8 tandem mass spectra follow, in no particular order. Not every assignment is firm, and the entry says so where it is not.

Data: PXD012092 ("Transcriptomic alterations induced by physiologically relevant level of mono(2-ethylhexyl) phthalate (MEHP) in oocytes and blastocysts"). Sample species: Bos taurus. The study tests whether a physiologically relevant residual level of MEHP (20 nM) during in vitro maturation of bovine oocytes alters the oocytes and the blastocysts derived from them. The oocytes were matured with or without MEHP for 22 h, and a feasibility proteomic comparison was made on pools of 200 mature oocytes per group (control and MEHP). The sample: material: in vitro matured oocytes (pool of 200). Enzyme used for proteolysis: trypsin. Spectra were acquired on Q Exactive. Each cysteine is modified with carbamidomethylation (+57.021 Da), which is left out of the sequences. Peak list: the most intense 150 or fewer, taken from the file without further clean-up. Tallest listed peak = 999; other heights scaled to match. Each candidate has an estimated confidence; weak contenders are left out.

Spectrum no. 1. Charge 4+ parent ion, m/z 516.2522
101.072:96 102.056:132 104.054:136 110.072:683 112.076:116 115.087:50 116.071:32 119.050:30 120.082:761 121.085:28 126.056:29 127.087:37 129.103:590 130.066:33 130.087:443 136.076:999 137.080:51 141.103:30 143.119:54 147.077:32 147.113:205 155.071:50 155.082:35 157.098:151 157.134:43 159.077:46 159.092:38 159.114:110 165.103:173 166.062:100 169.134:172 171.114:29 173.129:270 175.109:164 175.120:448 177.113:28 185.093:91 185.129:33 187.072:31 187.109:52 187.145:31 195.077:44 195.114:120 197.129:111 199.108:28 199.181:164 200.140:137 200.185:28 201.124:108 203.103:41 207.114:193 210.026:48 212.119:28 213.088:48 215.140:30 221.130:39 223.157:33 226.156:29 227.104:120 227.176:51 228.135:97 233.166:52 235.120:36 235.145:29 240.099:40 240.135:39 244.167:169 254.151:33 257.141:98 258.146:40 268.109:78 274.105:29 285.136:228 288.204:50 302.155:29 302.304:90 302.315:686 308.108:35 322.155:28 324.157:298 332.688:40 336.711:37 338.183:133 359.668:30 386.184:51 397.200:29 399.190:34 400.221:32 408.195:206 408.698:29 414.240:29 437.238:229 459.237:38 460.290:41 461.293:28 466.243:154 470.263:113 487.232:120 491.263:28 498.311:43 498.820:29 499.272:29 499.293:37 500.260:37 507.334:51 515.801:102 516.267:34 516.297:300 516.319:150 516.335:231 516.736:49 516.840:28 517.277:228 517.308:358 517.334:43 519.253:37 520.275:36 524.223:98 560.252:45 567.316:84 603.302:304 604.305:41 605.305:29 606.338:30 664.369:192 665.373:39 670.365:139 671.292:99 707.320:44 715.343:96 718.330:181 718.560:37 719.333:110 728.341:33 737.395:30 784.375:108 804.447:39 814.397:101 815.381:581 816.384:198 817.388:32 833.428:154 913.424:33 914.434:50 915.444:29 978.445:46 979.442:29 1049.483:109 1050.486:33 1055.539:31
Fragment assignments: 175.12 y1, 466.24 y3, 603.30 y4, 302.16 y4²⁺, 718.33 y5, 359.67 y5²⁺, 815.38 y6, 408.20 y6²⁺, 978.45 y7, 1049.48 y8, 203.10 b2, 487.23 b4, 914.43 b9, 185.09 b2-H2O, 175.11 a2, 459.24 a4, 240.14 SVA-H2O internal, 254.15 PVG internal, 258.15 SVA internal, 386.18 TFH internal, 101.07 imm. Q, 110.07 imm. H, 120.08 imm. F, 136.08 imm. Y, 121.09 imm. F iso1, 137.08 imm. Y iso1, 408.70 y6²⁺ iso1, 604.31 y4 iso1, 605.31 y4 iso2, 719.33 y5 iso1, 816.38 y6 iso1, 817.39 y6 iso2, 915.44 b9 iso1, 979.44 y7 iso1, 1050.49 y8 iso1
First choice: TTFHPVGSSVAYPN(+0.98)HYQR
P(correct): 0.99
Alternatives: n/a
Modified residues: deamidation on N14
Theoretical neutral mass: 2060.9704 Da
Precursor error: +4.5 ppm
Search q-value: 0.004
Protein's organism: Bos taurus
Observed mass: 2060.980 Da

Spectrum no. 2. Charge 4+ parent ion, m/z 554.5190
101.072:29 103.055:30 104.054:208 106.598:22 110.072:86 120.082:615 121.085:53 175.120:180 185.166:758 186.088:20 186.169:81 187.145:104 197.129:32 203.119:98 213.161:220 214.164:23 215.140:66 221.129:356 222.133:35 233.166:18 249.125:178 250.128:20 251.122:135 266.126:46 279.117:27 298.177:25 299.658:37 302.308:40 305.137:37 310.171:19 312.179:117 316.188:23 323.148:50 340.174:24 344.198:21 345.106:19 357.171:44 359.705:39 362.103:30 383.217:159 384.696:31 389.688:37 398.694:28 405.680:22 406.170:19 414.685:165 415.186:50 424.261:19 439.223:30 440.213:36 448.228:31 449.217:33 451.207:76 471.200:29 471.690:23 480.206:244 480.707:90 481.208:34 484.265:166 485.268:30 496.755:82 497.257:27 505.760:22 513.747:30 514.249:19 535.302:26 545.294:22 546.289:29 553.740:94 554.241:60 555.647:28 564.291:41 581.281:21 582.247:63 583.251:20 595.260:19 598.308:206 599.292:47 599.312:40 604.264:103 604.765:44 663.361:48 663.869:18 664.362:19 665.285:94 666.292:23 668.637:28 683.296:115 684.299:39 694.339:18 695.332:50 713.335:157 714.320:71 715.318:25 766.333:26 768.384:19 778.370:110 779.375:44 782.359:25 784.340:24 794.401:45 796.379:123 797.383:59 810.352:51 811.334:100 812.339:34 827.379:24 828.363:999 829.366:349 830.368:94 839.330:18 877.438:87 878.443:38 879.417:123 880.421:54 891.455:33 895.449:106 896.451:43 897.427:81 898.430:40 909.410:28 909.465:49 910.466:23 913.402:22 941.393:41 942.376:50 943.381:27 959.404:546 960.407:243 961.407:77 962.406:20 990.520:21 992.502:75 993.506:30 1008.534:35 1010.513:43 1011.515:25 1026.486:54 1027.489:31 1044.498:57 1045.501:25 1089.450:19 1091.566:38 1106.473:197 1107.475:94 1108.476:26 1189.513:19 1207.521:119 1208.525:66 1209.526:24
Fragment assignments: 175.12 y1, 312.18 y2, 383.22 y3, 484.27 y4, 598.31 y5, 299.66 y5²⁺, 713.34 y6, 357.17 y6²⁺, 828.36 y7, 414.69 y7²⁺, 959.40 y8, 480.21 y8²⁺, 1106.47 y9, 1207.52 y10, 604.26 y10²⁺, 909.41 y15²⁺, 213.16 b2, 535.30 b5, 663.36 b6, 794.40 b7, 895.45 b8, 448.23 b8²⁺, 1008.53 b9, 581.28 y5-NH3, 695.33 y6-H2O, 810.35 y7-H2O, 811.33 y7-NH3, 405.68 y7-H2O²⁺, 406.17 y7-NH3²⁺, 941.39 y8-H2O, 942.38 y8-NH3, 471.20 y8-H2O²⁺, 471.69 y8-NH3²⁺, 1089.45 y9-NH3, 1189.51 y10-H2O, 595.26 y10-H2O²⁺, 877.44 b8-H2O, 439.22 b8-H2O²⁺, 990.52 b9-H2O, 1091.57 b10-H2O, 546.29 b10-H2O²⁺, 185.17 a2, 186.09 GQ internal, 187.15 TI-CO internal, 197.13 TI-H2O internal, 215.14 TI internal, 221.13 TF-CO internal, 249.13 TF internal, 251.12 FM-CO internal, 266.13 QH internal, 279.12 FM internal, 298.18 TIT-H2O internal, 316.19 TIT internal, 323.15 GQH internal, 345.11 N(+0.98)DN internal, 362.10 MN(+0.98)D internal, 451.21 GQHQ internal, 101.07 imm. Q, 104.05 imm. M, 110.07 imm. H, 120.08 imm. F, 121.09 imm. F iso1, 186.17 a2 iso1, 214.16 b2 iso1, 222.13 TF-CO internal iso1, 250.13 TF internal iso1, 415.19 y7²⁺ iso1, 480.71 y8²⁺ iso1, 481.21 y8²⁺ iso2, 485.27 y4 iso1, 599.31 y5 iso1, 604.77 y10²⁺ iso1, 664.36 b6 iso1, 812.34 y7-NH3 iso1, 829.37 y7 iso1, 830.37 y7 iso2, 878.44 b8-H2O iso1, 896.45 b8 iso1, 943.38 y8-NH3 iso1, 960.41 y8 iso1, 961.41 y8 iso2, 962.41 y8 iso3, 1107.48 y9 iso1, 1108.48 y9 iso2, 1208.53 y10 iso1, 1209.53 y10 iso2
First choice: VLGQHQMTITFMN(+0.98)DNTAHR
P(correct): 0.98
Alternatives: n/a
Modified residues: deamidation on N13
Theoretical neutral mass: 2214.0310 Da
Precursor error: +7.2 ppm
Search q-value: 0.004
Protein's organism: Bos taurus
Observed mass: 2214.047 Da

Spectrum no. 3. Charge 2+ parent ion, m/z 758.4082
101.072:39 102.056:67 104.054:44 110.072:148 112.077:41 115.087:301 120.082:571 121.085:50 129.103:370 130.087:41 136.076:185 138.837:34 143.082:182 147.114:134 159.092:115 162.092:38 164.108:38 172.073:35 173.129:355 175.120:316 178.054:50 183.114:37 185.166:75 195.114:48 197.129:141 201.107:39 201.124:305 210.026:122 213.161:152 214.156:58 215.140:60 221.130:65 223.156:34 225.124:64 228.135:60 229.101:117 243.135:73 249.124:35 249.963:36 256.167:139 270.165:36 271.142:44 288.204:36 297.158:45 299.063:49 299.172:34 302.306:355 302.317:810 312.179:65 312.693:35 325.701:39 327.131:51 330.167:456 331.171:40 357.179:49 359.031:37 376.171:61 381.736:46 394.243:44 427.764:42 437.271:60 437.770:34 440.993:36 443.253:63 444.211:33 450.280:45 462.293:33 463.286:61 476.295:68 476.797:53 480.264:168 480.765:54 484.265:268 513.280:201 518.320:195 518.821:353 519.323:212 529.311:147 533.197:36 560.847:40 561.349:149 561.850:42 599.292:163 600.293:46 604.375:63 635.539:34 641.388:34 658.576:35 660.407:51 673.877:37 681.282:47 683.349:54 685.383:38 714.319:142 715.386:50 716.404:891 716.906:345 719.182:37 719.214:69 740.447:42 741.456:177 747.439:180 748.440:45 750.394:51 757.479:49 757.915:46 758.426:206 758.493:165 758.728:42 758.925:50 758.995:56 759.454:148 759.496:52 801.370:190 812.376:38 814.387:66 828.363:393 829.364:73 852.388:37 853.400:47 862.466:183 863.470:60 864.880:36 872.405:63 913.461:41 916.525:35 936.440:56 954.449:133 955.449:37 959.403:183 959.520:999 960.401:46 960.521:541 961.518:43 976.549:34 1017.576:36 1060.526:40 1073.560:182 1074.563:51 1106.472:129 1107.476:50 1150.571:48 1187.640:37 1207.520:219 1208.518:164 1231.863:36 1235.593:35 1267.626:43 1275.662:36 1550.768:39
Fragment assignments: 175.12 y1, 288.20 y2, 660.41 y6, 747.44 y7, 862.47 y8, 959.52 y9, 480.26 y9²⁺, 1073.56 y10, 201.12 b2, 330.17 b3, 443.25 b4, 183.11 b2-H2O, 173.13 a2, 327.13 NPN(+0.98) internal, 357.18 ELN internal, 102.06 imm. E, 331.17 b3 iso1, 480.77 y9²⁺ iso1, 748.44 y7 iso1, 863.47 y8 iso1, 960.52 y9 iso1, 961.52 y9 iso2, 1074.56 y10 iso1
First choice: SLELNPN(+0.98)SSTALLR
P(correct): 0.99
Alternatives: n/a
Modified residues: deamidation on N7
Theoretical neutral mass: 1514.7940 Da
Precursor error: +5.1 ppm
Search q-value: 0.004
Protein's organism: Bos taurus
Observed mass: 1514.802 Da

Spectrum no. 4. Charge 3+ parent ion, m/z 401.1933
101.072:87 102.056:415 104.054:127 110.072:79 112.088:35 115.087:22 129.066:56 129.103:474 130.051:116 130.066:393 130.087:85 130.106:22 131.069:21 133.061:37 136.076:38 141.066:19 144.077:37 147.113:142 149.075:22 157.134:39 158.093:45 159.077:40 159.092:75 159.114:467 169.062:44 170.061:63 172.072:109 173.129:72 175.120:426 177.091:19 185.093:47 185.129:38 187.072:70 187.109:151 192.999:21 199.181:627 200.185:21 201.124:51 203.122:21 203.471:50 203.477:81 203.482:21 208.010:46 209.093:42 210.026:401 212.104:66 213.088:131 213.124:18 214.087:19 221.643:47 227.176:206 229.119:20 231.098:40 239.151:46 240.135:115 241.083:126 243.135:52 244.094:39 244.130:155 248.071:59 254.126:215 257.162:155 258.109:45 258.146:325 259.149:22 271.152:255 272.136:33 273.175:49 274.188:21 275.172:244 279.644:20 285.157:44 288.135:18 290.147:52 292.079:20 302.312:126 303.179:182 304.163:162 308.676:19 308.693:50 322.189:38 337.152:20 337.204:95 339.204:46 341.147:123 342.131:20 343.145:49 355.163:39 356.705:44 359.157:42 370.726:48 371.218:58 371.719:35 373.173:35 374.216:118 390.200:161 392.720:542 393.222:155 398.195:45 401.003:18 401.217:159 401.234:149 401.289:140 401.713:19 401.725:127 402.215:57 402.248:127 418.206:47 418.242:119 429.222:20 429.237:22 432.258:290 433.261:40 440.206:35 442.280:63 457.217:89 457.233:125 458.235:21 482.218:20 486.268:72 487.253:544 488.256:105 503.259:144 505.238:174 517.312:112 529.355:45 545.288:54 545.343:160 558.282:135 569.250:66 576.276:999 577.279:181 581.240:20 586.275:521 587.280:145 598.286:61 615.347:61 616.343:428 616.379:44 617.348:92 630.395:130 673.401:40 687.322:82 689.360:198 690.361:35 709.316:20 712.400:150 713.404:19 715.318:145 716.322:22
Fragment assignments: 147.11 y1, 275.17 y2, 390.20 y3, 487.25 y4, 244.13 y4²⁺, 373.17 y6²⁺, 271.15 b2, 457.23 b3, 229.12 b3²⁺, 586.28 b4, 715.32 b5, 129.10 y1-H2O, 130.09 y1-NH3, 257.16 y2-H2O, 258.15 y2-NH3, 598.29 y5-H2O, 254.13 b2-NH3, 440.21 b3-NH3, 569.25 b4-NH3, 429.24 a3, 558.28 a4, 687.32 a5, 341.15 PN(+0.98)Q internal, 342.13 EPN(+0.98) internal, 101.07 imm. Q, 102.06 imm. E, 112.09 imm. R-NH3, 159.09 imm. W, 259.15 y2-NH3 iso1, 458.24 b3 iso1, 488.26 y4 iso1, 587.28 b4 iso1, 716.32 b5 iso1
First choice: NRWEEPN(+0.98)QK
P(correct): 0.99
Alternatives: n/a
Modified residues: deamidation on N7
Theoretical neutral mass: 1200.5524 Da
Precursor error: +4.8 ppm
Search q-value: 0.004
Observed mass: 1200.558 Da

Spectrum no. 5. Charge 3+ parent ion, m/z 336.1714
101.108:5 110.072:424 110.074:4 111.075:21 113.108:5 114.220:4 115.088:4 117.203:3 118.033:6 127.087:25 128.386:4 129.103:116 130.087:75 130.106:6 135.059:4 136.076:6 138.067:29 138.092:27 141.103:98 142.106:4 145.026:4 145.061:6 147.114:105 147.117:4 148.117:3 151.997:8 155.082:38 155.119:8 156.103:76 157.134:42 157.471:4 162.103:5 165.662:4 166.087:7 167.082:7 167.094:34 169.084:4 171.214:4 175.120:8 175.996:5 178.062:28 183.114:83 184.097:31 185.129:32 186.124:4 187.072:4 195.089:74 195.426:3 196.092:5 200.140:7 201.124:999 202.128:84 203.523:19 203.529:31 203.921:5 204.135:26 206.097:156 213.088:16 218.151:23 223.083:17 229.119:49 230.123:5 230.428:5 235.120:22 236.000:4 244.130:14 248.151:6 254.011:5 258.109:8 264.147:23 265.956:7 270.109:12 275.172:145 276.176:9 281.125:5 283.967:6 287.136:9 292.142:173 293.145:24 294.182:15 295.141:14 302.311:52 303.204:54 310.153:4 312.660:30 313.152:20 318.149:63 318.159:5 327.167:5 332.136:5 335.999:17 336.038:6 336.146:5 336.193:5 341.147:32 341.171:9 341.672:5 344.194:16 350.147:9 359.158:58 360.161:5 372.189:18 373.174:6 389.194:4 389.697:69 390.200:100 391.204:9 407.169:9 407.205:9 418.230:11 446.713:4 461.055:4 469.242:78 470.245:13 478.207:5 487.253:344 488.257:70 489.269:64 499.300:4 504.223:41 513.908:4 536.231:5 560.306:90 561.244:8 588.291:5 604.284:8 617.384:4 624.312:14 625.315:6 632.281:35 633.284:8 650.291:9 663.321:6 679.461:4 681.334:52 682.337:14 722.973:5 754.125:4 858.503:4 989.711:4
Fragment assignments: 147.11 y1, 218.15 y2, 275.17 y3, 138.09 y3²⁺, 390.20 y4, 487.25 y5, 244.13 y5²⁺, 624.31 y6, 312.66 y6²⁺, 681.33 y7, 341.17 y7²⁺, 389.70 y8²⁺, 229.12 b2, 129.10 y1-H2O, 130.09 y1-NH3, 200.14 y2-H2O, 372.19 y4-H2O, 373.17 y4-NH3, 201.12 a2, 127.09 PG-CO internal, 155.08 PG internal, 167.09 GH-CO internal, 195.09 GH internal, 213.09 PN(+0.98) internal, 235.12 HP internal, 270.11 PN(+0.98)G internal, 292.14 PGH internal, 341.15 PN(+0.98)GA internal, 350.15 HPN(+0.98) internal, 389.19 PGHP internal, 407.17 GHPN(+0.98) internal, 504.22 PGHPN(+0.98) internal, 561.24 PGHPN(+0.98)G internal, 101.11 imm. K, 110.07 imm. H, 111.08 imm. H iso1, 130.11 y1-H2O iso1, 148.12 y1 iso1, 196.09 GH internal iso1, 202.13 a2 iso1, 230.12 b2 iso1, 276.18 y3 iso1, 293.15 PGH internal iso1, 341.67 y7²⁺ iso1, 391.20 y4 iso1, 488.26 y5 iso1, 625.32 y6 iso1, 682.34 y7 iso1
First choice: DLPGHPN(+0.98)GAK
P(correct): 0.99
Alternatives: n/a
Modified residues: deamidation on N7
Theoretical neutral mass: 1005.4880 Da
Precursor error: +4.4 ppm
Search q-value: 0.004
Protein's organism: Bos taurus
Observed mass: 1005.492 Da

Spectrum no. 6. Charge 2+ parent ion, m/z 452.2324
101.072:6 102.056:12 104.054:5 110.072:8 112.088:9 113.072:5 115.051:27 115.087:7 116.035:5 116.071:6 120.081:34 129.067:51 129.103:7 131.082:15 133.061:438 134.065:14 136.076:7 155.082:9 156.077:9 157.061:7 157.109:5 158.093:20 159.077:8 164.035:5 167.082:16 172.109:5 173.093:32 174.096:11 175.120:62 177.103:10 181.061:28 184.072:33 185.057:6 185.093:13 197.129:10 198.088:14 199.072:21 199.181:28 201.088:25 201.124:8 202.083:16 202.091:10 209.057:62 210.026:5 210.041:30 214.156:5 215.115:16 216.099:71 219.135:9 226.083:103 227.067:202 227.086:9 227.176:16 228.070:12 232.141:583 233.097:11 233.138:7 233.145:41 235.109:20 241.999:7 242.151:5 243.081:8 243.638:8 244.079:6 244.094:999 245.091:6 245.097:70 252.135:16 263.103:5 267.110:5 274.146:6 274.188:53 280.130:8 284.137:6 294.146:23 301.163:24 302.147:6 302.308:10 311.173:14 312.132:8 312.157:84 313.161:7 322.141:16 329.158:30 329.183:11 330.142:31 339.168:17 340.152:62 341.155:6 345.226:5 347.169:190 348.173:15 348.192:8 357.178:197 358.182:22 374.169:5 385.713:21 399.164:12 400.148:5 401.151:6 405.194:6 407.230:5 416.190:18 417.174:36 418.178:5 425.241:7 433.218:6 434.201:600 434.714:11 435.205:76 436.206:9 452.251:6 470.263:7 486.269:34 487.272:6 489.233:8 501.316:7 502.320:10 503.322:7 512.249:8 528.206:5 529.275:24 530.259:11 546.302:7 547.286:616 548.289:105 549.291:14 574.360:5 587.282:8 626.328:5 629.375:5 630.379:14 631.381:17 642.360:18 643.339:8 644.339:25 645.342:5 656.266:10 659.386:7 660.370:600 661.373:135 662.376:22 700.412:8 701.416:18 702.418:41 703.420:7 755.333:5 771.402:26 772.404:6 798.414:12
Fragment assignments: 175.12 y1, 232.14 y2, 347.17 y3, 434.20 y4, 547.29 y5, 274.15 y5²⁺, 660.37 y6, 244.09 b2, 357.18 b3, 470.26 b4, 157.11 y1-H2O, 158.09 y1-NH3, 215.12 y2-NH3, 329.16 y3-H2O, 330.14 y3-NH3, 416.19 y4-H2O, 417.17 y4-NH3, 529.28 y5-H2O, 530.26 y5-NH3, 642.36 y6-H2O, 643.34 y6-NH3, 771.40 y7-NH3, 385.71 y7-H2O²⁺, 226.08 b2-H2O, 227.07 b2-NH3, 339.17 b3-H2O, 340.15 b3-NH3, 216.10 a2, 329.18 a3, 199.18 LL-CO internal, 201.12 LS internal, 214.16 QL-CO internal, 227.18 LL internal, 242.15 QL internal, 101.07 imm. Q, 112.09 imm. R-NH3, 227.09 b2-H2O iso1, 228.07 b2-NH3 iso1, 233.15 y2 iso1, 245.10 b2 iso1, 341.16 b3-NH3 iso1, 348.17 y3 iso1, 358.18 b3 iso1, 418.18 y4-NH3 iso1, 435.21 y4 iso1, 436.21 y4 iso2, 548.29 y5 iso1, 549.29 y5 iso2, 661.37 y6 iso1, 662.38 y6 iso2, 772.40 y7-NH3 iso1
First choice: DQLLSN(+0.98)GR
P(correct): 0.99
Alternatives: n/a
Modified residues: deamidation on N6
Theoretical neutral mass: 902.4458 Da
Precursor error: +5.0 ppm
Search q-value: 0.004
Protein's organism: Bos taurus
Observed mass: 902.450 Da

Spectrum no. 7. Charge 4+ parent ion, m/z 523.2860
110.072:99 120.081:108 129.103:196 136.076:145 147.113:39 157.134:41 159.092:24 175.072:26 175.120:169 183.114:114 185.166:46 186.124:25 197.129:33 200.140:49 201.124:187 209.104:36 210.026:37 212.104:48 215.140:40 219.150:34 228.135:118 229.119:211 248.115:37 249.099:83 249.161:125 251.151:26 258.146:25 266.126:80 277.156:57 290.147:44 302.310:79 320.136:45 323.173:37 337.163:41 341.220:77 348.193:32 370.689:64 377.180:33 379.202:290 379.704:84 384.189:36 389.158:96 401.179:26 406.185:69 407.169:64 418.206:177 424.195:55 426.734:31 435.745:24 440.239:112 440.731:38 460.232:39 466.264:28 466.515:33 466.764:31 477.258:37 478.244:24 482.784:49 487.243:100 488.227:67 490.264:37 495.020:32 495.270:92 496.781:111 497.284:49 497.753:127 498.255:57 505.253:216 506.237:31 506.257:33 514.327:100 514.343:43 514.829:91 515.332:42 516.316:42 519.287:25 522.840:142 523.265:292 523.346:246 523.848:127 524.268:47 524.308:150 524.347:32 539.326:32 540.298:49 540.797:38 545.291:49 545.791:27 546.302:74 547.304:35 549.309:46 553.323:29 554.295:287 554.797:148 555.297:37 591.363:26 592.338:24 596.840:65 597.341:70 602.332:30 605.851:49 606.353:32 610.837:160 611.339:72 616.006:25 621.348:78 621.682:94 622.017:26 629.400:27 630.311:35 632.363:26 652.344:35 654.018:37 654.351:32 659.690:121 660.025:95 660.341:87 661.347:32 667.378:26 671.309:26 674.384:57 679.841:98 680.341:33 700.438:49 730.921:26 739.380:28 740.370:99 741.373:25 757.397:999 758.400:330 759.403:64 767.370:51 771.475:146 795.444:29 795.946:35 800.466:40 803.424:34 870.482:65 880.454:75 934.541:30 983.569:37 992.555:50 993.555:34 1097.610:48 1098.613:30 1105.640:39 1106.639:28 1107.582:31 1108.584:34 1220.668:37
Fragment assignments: -
First choice: unidentified
Observed mass: 2089.115 Da

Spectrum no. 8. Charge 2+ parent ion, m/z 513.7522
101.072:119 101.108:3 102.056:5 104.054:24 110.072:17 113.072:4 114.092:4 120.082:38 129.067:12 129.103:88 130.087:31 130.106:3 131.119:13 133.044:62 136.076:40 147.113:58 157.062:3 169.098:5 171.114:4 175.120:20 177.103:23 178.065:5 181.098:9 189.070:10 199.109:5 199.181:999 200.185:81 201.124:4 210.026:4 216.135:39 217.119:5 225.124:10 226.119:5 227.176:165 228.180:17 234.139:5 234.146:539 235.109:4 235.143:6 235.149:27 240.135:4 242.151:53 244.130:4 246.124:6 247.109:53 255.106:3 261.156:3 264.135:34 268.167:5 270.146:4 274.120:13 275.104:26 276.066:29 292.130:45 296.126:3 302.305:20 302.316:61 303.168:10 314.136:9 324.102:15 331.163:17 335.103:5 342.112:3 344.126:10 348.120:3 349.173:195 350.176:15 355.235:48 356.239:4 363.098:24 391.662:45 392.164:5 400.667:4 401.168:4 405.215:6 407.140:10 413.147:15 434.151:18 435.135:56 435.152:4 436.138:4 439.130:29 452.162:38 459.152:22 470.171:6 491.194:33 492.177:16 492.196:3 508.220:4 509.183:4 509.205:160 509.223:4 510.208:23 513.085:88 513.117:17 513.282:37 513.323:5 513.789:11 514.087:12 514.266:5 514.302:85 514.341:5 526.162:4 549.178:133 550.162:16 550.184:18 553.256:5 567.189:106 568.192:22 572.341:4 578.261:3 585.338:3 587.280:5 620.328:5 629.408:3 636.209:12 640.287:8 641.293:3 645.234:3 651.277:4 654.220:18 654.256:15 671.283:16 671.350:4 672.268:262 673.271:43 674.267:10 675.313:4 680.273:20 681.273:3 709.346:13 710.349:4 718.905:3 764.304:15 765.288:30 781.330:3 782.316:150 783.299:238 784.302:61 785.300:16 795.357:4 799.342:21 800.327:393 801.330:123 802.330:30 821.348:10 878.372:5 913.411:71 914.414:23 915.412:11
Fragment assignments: 147.11 y1, 234.15 y2, 349.17 y3, 509.21 y4, 255.11 y4²⁺, 672.27 y5, 800.33 y6, 400.67 y6²⁺, 913.41 y7, 227.18 b2, 355.24 b3, 129.10 y1-H2O, 130.09 y1-NH3, 216.14 y2-H2O, 217.12 y2-NH3, 331.16 y3-H2O, 491.19 y4-H2O, 492.18 y4-NH3, 654.26 y5-H2O, 782.32 y6-H2O, 783.30 y6-NH3, 391.66 y6-H2O²⁺, 199.18 a2, 242.15 IQ internal, 264.14 QY-CO internal, 276.07 CN(+0.98) internal, 292.13 QY internal, 324.10 YC internal, 363.10 CN(+0.98)S internal, 405.22 IQY internal, 439.13 YCN(+0.98) internal, 452.16 QYC internal, 526.16 YCN(+0.98)S internal, 567.19 QYCN(+0.98) internal, 101.07 imm. Q, 101.11 imm. K, 133.04 imm. C(cam), 136.08 imm. Y, 130.11 y1-H2O iso1, 200.19 a2 iso1, 228.18 b2 iso1, 235.15 y2 iso1, 350.18 y3 iso1, 356.24 b3 iso1, 392.16 y6-H2O²⁺ iso1, 401.17 y6²⁺ iso1, 492.20 y4-H2O iso1, 510.21 y4 iso1, 568.19 QYCN(+0.98) internal iso1, 673.27 y5 iso1, 784.30 y6-NH3 iso1, 785.30 y6-NH3 iso2, 801.33 y6 iso1, 802.33 y6 iso2, 914.41 y7 iso1, 915.41 y7 iso2
First choice: LIQYCN(+0.98)SK
P(correct): 0.99
Alternatives: n/a
Modified residues: deamidation on N6
Theoretical neutral mass: 1025.4852 Da
Precursor error: +4.5 ppm
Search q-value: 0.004
Protein's organism: Bos taurus
Observed mass: 1025.490 Da